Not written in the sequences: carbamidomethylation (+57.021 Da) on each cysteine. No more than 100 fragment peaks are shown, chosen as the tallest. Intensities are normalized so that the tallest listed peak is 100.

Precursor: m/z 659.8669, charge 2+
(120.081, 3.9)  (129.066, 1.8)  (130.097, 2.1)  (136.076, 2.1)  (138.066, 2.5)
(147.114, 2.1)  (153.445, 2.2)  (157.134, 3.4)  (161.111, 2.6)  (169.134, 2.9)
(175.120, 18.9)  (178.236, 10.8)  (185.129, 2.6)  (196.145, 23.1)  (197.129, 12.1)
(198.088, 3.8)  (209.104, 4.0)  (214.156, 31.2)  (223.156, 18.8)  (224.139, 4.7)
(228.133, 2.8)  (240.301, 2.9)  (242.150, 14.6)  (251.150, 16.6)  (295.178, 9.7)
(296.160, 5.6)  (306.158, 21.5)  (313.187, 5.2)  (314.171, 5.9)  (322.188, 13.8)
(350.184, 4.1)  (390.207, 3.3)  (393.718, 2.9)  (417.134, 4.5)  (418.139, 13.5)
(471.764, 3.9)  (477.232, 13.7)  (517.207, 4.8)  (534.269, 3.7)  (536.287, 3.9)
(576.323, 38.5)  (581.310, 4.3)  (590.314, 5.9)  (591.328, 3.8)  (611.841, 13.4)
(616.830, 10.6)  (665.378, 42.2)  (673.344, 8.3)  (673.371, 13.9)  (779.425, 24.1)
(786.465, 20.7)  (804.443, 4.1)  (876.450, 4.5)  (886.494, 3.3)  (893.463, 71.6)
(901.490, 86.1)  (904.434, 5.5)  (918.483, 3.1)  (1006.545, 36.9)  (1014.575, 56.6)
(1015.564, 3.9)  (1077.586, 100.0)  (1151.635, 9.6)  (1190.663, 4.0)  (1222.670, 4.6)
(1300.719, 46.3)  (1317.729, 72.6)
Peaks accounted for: y1 175.120; y2 322.188; y5 665.378; y6 779.425; y7 893.463; y8 1006.545; y9 1077.586; y10 1190.663; b2 242.150; b3 313.187; b2-H2O 224.139; b3-H2O 295.178; b3-NH3 296.160; a2 214.156; F immonium 120.081
Top hit: QIAINNPFVFR
Est. probability: 99%
Calculated mass: 1317.7194 Da | Backbone bonds with an ion: 8 of 10 | Neutral mass: 1317.719 Da

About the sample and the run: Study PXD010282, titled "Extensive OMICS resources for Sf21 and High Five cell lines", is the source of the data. Species in the dataset: Spodoptera frugiperda and Trichoplusia ni. The sample: strain: High Five; material: cells; extract: tryptic peptides, high pH reversed-phase prefractionated; method: MaxQuant Andromeda peak list, HCD FTMS. Digested with trypsin. These are deconvoluted peaks, so an ion of higher charge, the precursor included, can appear at its 1+ m/z.